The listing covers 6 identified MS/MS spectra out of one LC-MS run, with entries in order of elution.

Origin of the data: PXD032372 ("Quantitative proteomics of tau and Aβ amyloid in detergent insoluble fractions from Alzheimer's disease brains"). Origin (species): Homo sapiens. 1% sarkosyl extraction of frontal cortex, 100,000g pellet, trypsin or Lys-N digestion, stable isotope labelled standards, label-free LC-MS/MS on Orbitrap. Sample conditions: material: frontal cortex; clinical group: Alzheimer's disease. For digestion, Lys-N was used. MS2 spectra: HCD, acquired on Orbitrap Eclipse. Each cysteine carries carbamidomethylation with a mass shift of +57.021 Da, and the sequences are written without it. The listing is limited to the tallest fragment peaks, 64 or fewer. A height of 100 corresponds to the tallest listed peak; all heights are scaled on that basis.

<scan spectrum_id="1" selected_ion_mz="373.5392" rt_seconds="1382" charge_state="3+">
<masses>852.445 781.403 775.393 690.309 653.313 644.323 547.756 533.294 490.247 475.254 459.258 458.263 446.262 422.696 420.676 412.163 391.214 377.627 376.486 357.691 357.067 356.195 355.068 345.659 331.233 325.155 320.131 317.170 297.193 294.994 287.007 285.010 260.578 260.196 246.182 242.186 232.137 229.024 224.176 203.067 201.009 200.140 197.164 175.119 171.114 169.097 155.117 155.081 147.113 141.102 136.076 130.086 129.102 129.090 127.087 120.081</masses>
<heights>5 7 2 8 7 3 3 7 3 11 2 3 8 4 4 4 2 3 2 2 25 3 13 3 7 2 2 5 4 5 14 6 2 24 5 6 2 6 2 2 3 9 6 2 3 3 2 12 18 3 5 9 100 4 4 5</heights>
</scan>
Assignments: 224.176 = b2-H2O; 242.186 = b2; 260.196 = y2; 331.233 = y3; 446.262 = y4; 458.263 = b4; 533.294 = y5; 644.323 = y6-NH3
Top candidate: KISEQSDAKL (probable)
Precursor error: -1.9 ppm; Protein: ATP synthase F(1) complex subunit alpha, mitochondrial (ATP5F1A, P25705); Protein positions: 531-540

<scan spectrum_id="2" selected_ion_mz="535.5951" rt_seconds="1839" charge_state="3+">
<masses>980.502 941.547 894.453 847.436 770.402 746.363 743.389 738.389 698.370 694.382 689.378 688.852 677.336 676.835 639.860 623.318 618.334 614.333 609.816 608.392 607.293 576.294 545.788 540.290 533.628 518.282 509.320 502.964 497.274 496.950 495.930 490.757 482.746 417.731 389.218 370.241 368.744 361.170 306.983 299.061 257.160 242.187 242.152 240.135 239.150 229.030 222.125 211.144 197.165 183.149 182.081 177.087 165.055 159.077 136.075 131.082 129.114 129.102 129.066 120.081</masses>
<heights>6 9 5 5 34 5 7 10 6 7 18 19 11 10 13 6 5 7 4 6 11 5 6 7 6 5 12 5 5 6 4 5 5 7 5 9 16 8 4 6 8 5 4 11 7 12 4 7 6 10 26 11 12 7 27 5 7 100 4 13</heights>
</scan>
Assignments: 129.114 = Imm-R; 136.075 = Imm-Y; 182.081 = y1; 490.757 = b8++; 540.290 = b9++; 676.835 = b12++; 677.336 = b12++ 13C; 980.502 = b8
Top candidate: KYRDGTKMVSADAY (probable)
Precursor error: -1.8 ppm; Protein: 2',3'-cyclic-nucleotide 3'-phosphodiesterase (CNP, P09543); Protein positions: 73-86

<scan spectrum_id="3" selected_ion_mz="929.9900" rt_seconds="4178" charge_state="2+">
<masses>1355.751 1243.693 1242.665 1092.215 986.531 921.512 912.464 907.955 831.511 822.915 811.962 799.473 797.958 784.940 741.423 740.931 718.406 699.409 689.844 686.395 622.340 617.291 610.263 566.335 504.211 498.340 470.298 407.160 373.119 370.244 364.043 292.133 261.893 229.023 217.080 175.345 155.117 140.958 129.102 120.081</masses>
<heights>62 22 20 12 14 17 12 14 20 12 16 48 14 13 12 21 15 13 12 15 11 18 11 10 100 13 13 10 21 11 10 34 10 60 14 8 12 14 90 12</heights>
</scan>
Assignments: 292.133 = y2; 370.244 = b4; 373.119 = internal PDC; 407.160 = y3; 498.340 = b5; 504.211 = y4; 617.291 = y5; 718.406 = b14-NH3++; 831.511 = b8; 1242.665 = b12; 1355.751 = b13
Top candidate: KAAVKGYLGPEQLPDCL (probable)
Precursor error: -0.2 ppm; Protein: Malate dehydrogenase, mitochondrial (MDH2, P40926); Protein positions: 74-90

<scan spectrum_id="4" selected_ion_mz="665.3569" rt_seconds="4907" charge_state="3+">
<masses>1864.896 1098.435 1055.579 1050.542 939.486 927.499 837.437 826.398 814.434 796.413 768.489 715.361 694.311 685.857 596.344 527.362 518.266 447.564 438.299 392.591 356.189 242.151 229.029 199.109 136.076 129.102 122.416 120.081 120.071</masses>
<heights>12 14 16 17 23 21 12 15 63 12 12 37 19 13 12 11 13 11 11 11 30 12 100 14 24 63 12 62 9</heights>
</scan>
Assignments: 356.189 = y3; 715.361 = b6; 796.413 = b7-H2O; 814.434 = b7; 826.398 = y7; 927.499 = b8; 939.486 = y8; 1055.579 = b9
Top candidate: KDLETQVIQLNEQVHSL (probable)
Precursor error: +0.4 ppm; Protein: Microtubule-associated protein RP/EB family member 2 (MAPRE2, Q15555); Protein positions: 238-254

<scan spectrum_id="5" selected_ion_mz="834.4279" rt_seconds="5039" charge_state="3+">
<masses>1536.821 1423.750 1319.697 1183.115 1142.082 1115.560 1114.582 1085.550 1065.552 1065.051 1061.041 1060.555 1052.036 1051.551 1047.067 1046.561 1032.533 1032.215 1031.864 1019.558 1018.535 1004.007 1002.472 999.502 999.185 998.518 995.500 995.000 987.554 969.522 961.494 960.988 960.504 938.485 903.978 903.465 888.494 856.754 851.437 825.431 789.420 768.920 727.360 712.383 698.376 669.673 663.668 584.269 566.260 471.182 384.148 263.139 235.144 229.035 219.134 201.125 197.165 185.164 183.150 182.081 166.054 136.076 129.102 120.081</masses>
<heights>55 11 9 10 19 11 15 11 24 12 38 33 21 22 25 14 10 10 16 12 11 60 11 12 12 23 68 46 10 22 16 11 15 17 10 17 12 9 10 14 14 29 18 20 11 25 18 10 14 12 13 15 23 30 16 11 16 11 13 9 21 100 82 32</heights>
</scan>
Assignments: 120.081 = Imm-F; 136.076 = Imm-Y; 201.125 = y2-H2O; 219.134 = y2; 235.144 = internal YV-CO; 263.139 = internal YV; 471.182 = internal PGDNS; 584.269 = internal PGDNSI; 712.383 = b15++; 768.920 = b16++; 888.494 = b10; 903.465 = b19++; 960.504 = b20++; 987.554 = b11; 995.000 = b21-H2O++; 995.500 = b21-NH3++; 1004.007 = b21++; 1051.551 = b22-H2O++; 1052.036 = b22-NH3++; 1060.555 = b22++; 1142.082 = b23++; 1183.115 = b24-NH3++; 1423.750 = b15; 1536.821 = b16
Top candidate: KGLGFSIAGGVGNQHIPGDNSIYVT (probable)
Precursor error: -3.7 ppm

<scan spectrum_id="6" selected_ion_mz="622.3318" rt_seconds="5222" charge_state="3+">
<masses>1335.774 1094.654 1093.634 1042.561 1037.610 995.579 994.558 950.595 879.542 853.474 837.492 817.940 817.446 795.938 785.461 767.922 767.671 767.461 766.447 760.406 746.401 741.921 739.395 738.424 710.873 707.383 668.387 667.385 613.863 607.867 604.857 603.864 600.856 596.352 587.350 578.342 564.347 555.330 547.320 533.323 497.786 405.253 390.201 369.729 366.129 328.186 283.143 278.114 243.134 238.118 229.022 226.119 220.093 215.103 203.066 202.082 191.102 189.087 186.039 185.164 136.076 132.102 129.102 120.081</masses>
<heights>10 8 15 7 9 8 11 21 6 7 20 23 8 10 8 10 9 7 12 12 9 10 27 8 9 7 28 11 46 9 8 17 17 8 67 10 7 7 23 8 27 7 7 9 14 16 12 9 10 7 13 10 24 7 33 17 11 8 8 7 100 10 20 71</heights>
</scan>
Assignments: 120.081 = Imm-F; 129.102 = b2++; 136.076 = Imm-Y; 202.082 = y2-H2O; 203.066 = y2-NH3; 215.103 = internal DV; 220.093 = y2; 226.119 = internal PQ; 243.134 = internal LE; 278.114 = internal YN; 328.186 = internal VLD; 366.129 = y3-NH3; 390.201 = internal LEF; 497.786 = b9++; 547.320 = b10++; 578.342 = b5-H2O; 596.352 = b5; 603.864 = b11++; 667.385 = b6; 668.387 = b12++; 741.921 = b13++; 766.447 = b7; 879.542 = b8; 994.558 = b9; 1093.634 = b10; 1335.774 = b12
Top candidate: KKNPQAVLDVLEFYNS (confident)
Precursor error: +0.3 ppm; Protein: Serine/threonine-protein kinase PAK 1 (PAK1, Q13153); Protein positions: 118-133